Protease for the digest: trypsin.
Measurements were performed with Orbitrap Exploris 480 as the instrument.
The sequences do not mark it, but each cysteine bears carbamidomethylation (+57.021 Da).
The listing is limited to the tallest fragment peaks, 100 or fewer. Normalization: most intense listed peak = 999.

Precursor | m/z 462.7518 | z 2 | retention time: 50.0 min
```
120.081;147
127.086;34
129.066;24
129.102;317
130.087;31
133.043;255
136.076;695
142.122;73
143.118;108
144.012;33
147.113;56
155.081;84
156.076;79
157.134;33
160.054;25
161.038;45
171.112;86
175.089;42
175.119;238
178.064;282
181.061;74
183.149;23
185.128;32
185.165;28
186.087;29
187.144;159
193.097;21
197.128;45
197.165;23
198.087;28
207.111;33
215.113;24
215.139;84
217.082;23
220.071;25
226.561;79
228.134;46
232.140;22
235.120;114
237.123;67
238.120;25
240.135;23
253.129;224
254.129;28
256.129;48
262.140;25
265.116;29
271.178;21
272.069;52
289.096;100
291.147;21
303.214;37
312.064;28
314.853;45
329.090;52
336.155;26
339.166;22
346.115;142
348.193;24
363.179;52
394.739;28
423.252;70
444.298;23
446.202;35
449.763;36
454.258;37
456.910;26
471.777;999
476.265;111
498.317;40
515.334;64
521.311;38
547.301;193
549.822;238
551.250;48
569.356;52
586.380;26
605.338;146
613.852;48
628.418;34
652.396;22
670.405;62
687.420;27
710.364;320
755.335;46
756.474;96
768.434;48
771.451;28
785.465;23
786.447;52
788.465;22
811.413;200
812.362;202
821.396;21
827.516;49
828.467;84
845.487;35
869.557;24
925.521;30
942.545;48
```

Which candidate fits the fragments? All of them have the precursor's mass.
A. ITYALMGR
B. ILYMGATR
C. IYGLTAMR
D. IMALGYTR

Answer: A

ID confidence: 99%
Fragment annotation: {"136.076": "imm. Y", "175.119": "y1", "187.144": "a2", "197.128": "b2-H2O", "215.113": "y2-NH3", "215.139": "b2", "232.140": "y2", "336.155": "int(TYA)", "348.193": "int(YAL)", "363.179": "y3", "476.265": "y4", "547.301": "y5", "710.364": "y6", "811.413": "y7"}